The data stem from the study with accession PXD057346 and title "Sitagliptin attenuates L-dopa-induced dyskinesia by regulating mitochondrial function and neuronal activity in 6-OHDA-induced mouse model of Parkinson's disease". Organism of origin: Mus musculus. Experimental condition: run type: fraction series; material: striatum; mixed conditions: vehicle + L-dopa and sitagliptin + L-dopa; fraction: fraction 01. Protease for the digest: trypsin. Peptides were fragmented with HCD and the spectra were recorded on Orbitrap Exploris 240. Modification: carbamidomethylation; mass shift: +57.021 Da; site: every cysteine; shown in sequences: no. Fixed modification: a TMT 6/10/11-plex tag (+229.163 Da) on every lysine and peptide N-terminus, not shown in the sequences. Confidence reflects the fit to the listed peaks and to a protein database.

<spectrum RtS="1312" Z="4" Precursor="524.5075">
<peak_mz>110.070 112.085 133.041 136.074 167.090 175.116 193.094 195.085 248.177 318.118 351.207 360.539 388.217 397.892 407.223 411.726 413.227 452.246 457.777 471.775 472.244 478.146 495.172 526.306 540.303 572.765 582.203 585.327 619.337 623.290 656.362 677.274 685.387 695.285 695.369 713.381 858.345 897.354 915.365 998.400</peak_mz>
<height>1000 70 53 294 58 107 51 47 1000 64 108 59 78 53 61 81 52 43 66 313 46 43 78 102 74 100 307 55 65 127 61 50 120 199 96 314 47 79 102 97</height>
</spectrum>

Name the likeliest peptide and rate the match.
VSRELAGHTGYLSCCR - near certain

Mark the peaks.
- y1, 175.12
- y3, 495.17
- y4, 582.20
- y5, 695.29
- y6, 858.35
- y7, 915.37
- b4++, 351.21
- b7++, 471.78
- b8++, 540.30
- b8+++, 360.54
- b10++, 619.34
- b10+++, 413.23
- y2-NH3, 318.12
- y3-NH3, 478.15
- y5-H2O, 677.27
- y7-H2O, 897.35
- y8-H2O, 998.40
- internal GH-CO, 167.09
- internal GH, 195.09
- immonium H, 110.07
- immonium R-NH3, 112.09
- immonium C(cam), 133.04
- immonium Y, 136.07

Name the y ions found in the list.
y1, y3, y4, y5, y6 and y7.